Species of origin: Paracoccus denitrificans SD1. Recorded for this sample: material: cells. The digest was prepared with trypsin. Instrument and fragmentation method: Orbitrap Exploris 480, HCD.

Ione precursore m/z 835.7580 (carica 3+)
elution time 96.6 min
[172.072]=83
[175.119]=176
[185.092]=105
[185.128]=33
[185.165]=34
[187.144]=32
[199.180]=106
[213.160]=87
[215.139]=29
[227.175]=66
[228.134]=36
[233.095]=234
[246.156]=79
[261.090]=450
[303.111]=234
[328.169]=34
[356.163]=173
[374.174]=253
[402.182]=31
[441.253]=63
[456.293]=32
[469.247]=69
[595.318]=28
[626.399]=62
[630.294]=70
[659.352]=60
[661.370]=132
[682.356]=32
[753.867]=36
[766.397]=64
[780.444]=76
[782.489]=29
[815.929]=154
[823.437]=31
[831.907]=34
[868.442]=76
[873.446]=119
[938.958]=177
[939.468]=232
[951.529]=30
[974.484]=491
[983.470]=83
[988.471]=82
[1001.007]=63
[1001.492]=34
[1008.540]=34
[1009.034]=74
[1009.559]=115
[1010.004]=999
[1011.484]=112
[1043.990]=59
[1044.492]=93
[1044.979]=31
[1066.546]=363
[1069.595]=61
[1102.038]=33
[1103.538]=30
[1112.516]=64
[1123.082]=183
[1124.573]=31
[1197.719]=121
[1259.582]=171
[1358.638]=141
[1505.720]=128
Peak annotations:
175.119,y1
185.128,internal IA
185.165,internal VL-CO
199.180,internal LI-CO
213.160,internal VL
227.175,internal LI
228.134,internal LN
233.095,a2
261.090,b2
356.163,b3-H2O
374.174,b3
469.247,b4-H2O
595.318,y9++
661.370,y5
766.397,y12++
815.929,y13++
873.446,y14++
938.958,y15++
939.468,y15++ 13C
1001.007,y17-H2O++
1001.492,y17-NH3++
1010.004,y17++
1066.546,y18++
1123.082,y19++
Top candidate: EMLIAAMDVLNDREKDILMER
P(correct): 0.99
Could also be: none
Mods: none
Elemental formula: C105H181N29O35S3
Calculated monoisotopic mass: 2504.2437 Da
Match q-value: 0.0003
Species: Paracoccus denitrificans
Measured neutral mass: 2504.252 Da
Residues whose order the peaks leave open: E1-M2, L10-D12, R13-D16, I17-E20